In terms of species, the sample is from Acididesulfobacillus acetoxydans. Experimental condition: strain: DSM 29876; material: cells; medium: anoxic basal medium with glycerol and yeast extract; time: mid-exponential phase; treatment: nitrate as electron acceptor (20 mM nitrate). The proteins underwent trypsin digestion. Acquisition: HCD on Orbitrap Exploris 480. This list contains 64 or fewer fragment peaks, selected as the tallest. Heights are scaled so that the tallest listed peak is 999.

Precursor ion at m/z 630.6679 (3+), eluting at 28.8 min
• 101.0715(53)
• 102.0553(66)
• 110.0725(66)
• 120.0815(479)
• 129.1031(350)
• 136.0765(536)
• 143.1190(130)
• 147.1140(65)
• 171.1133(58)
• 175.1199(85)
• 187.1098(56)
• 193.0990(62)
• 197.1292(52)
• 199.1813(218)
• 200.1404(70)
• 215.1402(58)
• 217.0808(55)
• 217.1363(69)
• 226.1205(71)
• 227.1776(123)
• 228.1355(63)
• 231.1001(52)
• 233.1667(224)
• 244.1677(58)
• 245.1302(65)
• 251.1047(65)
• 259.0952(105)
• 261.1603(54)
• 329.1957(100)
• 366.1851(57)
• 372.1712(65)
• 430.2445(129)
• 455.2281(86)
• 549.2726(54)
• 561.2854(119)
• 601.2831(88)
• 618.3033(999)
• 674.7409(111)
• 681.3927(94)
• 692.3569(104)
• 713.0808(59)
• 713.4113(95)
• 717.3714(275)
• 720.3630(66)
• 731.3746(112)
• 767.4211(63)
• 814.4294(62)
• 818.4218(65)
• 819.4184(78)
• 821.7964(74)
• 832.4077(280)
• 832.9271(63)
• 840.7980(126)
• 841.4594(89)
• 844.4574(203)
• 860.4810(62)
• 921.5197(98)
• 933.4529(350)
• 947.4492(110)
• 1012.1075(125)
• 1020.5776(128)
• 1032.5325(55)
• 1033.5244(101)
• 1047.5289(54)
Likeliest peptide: ILPQGTAYITDVGMTGPR
Certainty: 0.99
Mods: none; Formula: C83H136N22O26S; Calculated mass: 1888.9717 Da; Precursor mass error: +5.4 ppm; Cleavages seen: 11 of 17; Protein match: Metallophosphoesterase (DEACI_0365, A0A8S0X6F9); Position in protein: 185-202; Organism: Acididesulfobacillus acetoxydans; Precursor neutral mass: 1888.982 Da; Residues whose order the peaks leave open: P3-A7, G16-P17
Interpreted peaks:
* 618.3033 = y6
* 136.0765 = immonium Y
* 933.4529 = y9
* 832.4077 = y8
* 717.3714 = y7
* 199.1813 = a2
* 844.4574 = b8
* 430.2445 = y4
* 227.1776 = b2
* 561.2854 = y5
* 329.1957 = y3
* 681.3927 = b7
* 601.2831 = y6-NH3
* 455.2281 = int PQGTA
* 175.1199 = y1
* 226.1205 = int PQ
* 215.1402 = int IT
* 101.0715 = immonium Q
* 197.1292 = int IT-H2O